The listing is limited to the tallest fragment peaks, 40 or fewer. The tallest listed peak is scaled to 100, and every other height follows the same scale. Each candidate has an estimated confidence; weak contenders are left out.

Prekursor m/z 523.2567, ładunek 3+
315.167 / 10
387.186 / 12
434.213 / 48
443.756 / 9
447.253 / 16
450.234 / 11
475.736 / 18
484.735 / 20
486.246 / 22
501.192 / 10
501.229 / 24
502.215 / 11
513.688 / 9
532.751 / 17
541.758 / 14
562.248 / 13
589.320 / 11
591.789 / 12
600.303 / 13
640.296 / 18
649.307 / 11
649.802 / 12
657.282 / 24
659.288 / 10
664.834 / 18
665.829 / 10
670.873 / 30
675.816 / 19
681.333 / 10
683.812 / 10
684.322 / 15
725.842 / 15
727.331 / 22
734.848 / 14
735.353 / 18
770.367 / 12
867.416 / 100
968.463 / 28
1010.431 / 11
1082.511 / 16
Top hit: VTADVNTPLDEEHK (confidence 0.99)
Mass error: -2.7 ppm
Bond coverage: 8 of 13
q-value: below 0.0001
Measured neutral mass: 1566.748 Da
Residues the ladder does not order: A3-D4, D10-K14
Assignments:
315.167 / 10 VNT internal
387.186 / 12 b4
434.213 / 48 y7(2+)
443.756 / 9 unknown
447.253 / 16 unknown
450.234 / 11 unknown
475.736 / 18 y8-18(2+)
484.735 / 20 y8(2+)
486.246 / 22 unknown
501.192 / 10 unknown
501.229 / 24 unknown
502.215 / 11 unknown
513.688 / 9 unknown
532.751 / 17 y9-18(2+)
541.758 / 14 y9(2+)
562.248 / 13 unknown
589.320 / 11 unknown
591.789 / 12 unknown
600.303 / 13 b6
640.296 / 18 y11-17(2+)
649.307 / 11 unknown
649.802 / 12 unknown
657.282 / 24 y5
659.288 / 10 unknown
664.834 / 18 unknown
665.829 / 10 unknown
670.873 / 30 unknown
675.816 / 19 y12-17(2+)
681.333 / 10 unknown
683.812 / 10 unknown
684.322 / 15 y12(2+)
725.842 / 15 y13-18(2+)
727.331 / 22 unknown
734.848 / 14 y13(2+)
735.353 / 18 y13(2+) iso1
770.367 / 12 y6
867.416 / 100 y7
968.463 / 28 y8
1010.431 / 11 unknown
1082.511 / 16 y9

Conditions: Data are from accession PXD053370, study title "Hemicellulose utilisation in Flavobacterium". Sample source (organism): Flavobacterium sp. F52. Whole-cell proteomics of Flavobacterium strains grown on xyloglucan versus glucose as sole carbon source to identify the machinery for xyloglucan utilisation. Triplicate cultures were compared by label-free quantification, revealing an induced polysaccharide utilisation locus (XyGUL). The digestion used trypsin. MS instrument: Orbitrap Fusion.